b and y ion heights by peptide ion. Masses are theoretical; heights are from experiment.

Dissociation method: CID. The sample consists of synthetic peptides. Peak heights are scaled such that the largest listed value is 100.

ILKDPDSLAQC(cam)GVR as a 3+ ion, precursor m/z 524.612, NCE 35
#1 175.119 = 8 y1
#2 227.175 = 12 b2
#3 246.123 = 4 y4²⁺
#4 274.187 = 4 y2
#5 310.153 = 17 y5²⁺
#6 331.209 = 27 y3
#7 341.692 = 5 b6²⁺
#8 345.671 = 37 y6²⁺
#9 355.270 = 2 b3
#10 385.208 = 5 b7²⁺
#11 402.213 = 12 y7²⁺
#12 441.750 = 46 b8²⁺
#13 445.729 = 10 y8²⁺
#14 470.297 = 6 b4
#15 477.269 = 79 b9²⁺
#16 491.239 = 55 y4
#17 503.243 = 1 y9²⁺
#18 541.298 = 21 b10²⁺
#19 551.769 = 6 y10²⁺
#20 609.283 = 6 y11²⁺
#21 619.298 = 100 y5
#22 621.313 = 20 b11²⁺
#23 649.824 = 3 b12²⁺
#24 673.330 = 96 y12²⁺
#25 682.377 = 8 b6
#26 690.335 = 78 y6
#27 699.358 = 22 b13²⁺
#28 729.872 = 13 y13²⁺
#29 769.409 = 16 b7
#30 803.419 = 3 y7
#31 882.493 = 20 b8
#32 890.451 = 3 y8
#33 953.530 = 13 b9
#34 1081.589 = 2 b10

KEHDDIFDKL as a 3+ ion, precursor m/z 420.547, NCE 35
#1 132.102 = 7 y1
#2 198.106 = 3 b3²⁺
#3 255.619 = 11 b4²⁺
#4 260.197 = 8 y2
#5 261.650 = 15 y4²⁺
#6 313.132 = 47 b5²⁺
#7 318.192 = 7 y5²⁺
#8 369.674 = 70 b6²⁺
#9 375.224 = 19 y3
#10 375.705 = 8 y6²⁺
#11 395.204 = 8 b3
#12 443.209 = 7 b7²⁺
#13 500.722 = 11 b8²⁺
#14 501.748 = 4 y8²⁺
#15 510.231 = 4 b4
#16 522.292 = 100 y4
#17 564.770 = 15 b9²⁺
#18 566.269 = 8 y9²⁺
#19 625.258 = 14 b5
#20 635.376 = 19 y5
#21 738.342 = 3 b6
#22 750.403 = 8 y6
#23 885.410 = 1 b7
#24 1000.437 = 3 b8

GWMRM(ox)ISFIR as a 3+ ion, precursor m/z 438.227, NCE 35
#1 175.119 = 4 y1
#2 244.108 = 18 b2
#3 261.655 = 4 y4²⁺
#4 288.203 = 3 y2
#5 339.646 = 5 b5²⁺
#6 375.149 = 1 b3
#7 391.715 = 1 y6²⁺
#8 396.188 = 21 b6²⁺
#9 469.766 = 8 y7²⁺
#10 513.238 = 2 b8²⁺
#11 522.303 = 26 y4
#12 535.286 = 100 y8²⁺
#13 628.326 = 8 y9²⁺
#14 635.388 = 4 y5
#15 678.285 = 1 b5

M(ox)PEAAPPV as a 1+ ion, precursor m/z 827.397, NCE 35
#1 245.095 = 2 b2
#2 312.192 = 23 y3
#3 374.138 = 3 b3
#4 445.175 = 8 b4
#5 454.266 = 1 y5
#6 516.212 = 100 b5
#7 583.309 = 1 y6
#8 613.265 = 5 b6
#9 710.318 = 3 b7

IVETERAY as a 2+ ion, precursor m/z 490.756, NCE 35
#1 182.081 = 7 y1
#2 213.160 = 32 b2
#3 253.118 = 3 y2
#4 342.202 = 8 b3
#5 384.680 = 2 y6²⁺
#6 400.219 = 11 b7²⁺
#7 409.219 = 8 y3
#8 434.214 = 2 y7²⁺
#9 443.250 = 3 b4
#10 538.262 = 7 y4
#11 572.293 = 2 b5
#12 639.310 = 25 y5
#13 728.394 = 4 b6
#14 768.352 = 100 y6
#15 799.431 = 11 b7
#16 867.421 = 4 y7

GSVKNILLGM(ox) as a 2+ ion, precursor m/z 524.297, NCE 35
#1 166.053 = 12 y1
#2 223.075 = 48 y2
#3 336.159 = 46 y3
#4 372.224 = 2 b4
#5 441.774 = 3 b9²⁺
#6 449.243 = 24 y4
#7 452.270 = 5 y8²⁺
#8 486.267 = 2 b5
#9 495.786 = 7 y9²⁺
#10 562.327 = 1 y5
#11 599.351 = 21 b6
#12 676.370 = 7 y6
#13 712.435 = 47 b7
#14 804.465 = 4 y7
#15 825.519 = 100 b8
#16 882.541 = 19 b9

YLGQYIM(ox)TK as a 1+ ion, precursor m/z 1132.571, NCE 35
#1 334.176 = 1 b3
#2 395.196 = 45 y3
#3 462.235 = 22 b4
#4 508.280 = 56 y4
#5 625.298 = 33 b5
#6 671.343 = 41 y5
#7 738.382 = 76 b6
#8 799.402 = 7 y6
#9 856.423 = 100 y7
#10 885.417 = 24 b7
#11 969.507 = 22 y8
#12 986.465 = 21 b8

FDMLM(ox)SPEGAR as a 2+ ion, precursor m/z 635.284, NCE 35
#1 246.156 = 3 y2
#2 263.103 = 18 b2
#3 303.178 = 10 y3
#4 308.656 = 1 y6²⁺
#5 382.174 = 4 y7²⁺
#6 394.143 = 28 b3
#7 432.220 = 3 y4
#8 438.716 = 5 y8²⁺
#9 504.236 = 56 y9²⁺
#10 507.227 = 22 b4
#11 529.273 = 52 y5
#12 561.750 = 5 y10²⁺
#13 616.305 = 100 y6
#14 654.263 = 26 b5
#15 741.295 = 15 b6
#16 763.340 = 93 y7
#17 838.347 = 3 b7
#18 876.424 = 36 y8
#19 967.390 = 7 b8
#20 1007.465 = 13 y9
#21 1024.411 = 3 b9
#22 1095.448 = 9 b10
#23 1122.492 = 4 y10

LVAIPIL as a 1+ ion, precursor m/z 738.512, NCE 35
#1 245.186 = 3 y2
#2 284.197 = 1 b3
#3 342.239 = 20 y3
#4 397.281 = 7 b4
#5 455.323 = 10 y4
#6 494.334 = 19 b5
#7 526.360 = 12 y5
#8 607.418 = 100 b6
#9 625.428 = 42 y6

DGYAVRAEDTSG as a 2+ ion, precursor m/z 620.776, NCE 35
#1 264.119 = 4 y3
#2 336.119 = 5 b3
#3 379.146 = 18 y4
#4 407.156 = 8 b4
#5 417.701 = 2 y8²⁺
#6 431.706 = 3 b8²⁺
#7 489.220 = 6 b9²⁺
#8 506.225 = 13 b5
#9 508.189 = 5 y5
#10 534.751 = 5 y10²⁺
#11 539.744 = 47 b10²⁺
#12 563.262 = 8 y11²⁺
#13 579.226 = 11 y6
#14 583.260 = 100 b11²⁺
#15 662.326 = 12 b6
#16 733.363 = 9 b7
#17 735.327 = 31 y7
#18 834.395 = 35 y8
#19 862.405 = 45 b8
#20 905.432 = 3 y9
#21 977.432 = 23 b9
#22 1078.480 = 25 b10

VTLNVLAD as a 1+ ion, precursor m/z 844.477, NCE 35
#1 314.207 = 2 b3
#2 417.234 = 3 y4
#3 428.250 = 27 b4
#4 527.319 = 65 b5
#5 531.277 = 6 y5
#6 640.403 = 89 b6
#7 644.361 = 8 y6
#8 711.440 = 100 b7
#9 745.409 = 3 y7

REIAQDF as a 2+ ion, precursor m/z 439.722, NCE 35
#1 166.086 = 38 y1
#2 235.640 = 3 b4²⁺
#3 281.113 = 83 y2
#4 286.151 = 5 b2
#5 299.669 = 6 b5²⁺
#6 357.182 = 18 b6²⁺
#7 399.235 = 22 b3
#8 409.172 = 18 y3
#9 470.272 = 25 b4
#10 480.209 = 13 y4
#11 593.293 = 11 y5
#12 598.331 = 100 b5
#13 713.358 = 91 b6

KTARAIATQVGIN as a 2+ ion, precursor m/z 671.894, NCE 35
#1 230.150 = 1 b2
#2 246.145 = 1 y2
#3 301.187 = 1 b3
#4 303.166 = 1 y3
#5 402.235 = 5 y4
#6 457.288 = 3 b4
#7 471.280 = 5 b9²⁺
#8 520.814 = 19 b10²⁺
#9 528.325 = 3 b5
#10 530.293 = 3 y5
#11 549.325 = 20 b11²⁺
#12 557.322 = 3 y11²⁺
#13 605.867 = 100 b12²⁺
#14 607.846 = 4 y12²⁺
#15 631.341 = 5 y6
#16 641.409 = 14 b6
#17 702.378 = 2 y7
#18 712.446 = 12 b7
#19 813.494 = 8 b8
#20 941.553 = 15 b9
#21 1040.621 = 12 b10
#22 1097.643 = 6 b11
#23 1113.637 = 1 y11
#24 1210.727 = 2 b12
#25 1214.685 = 4 y12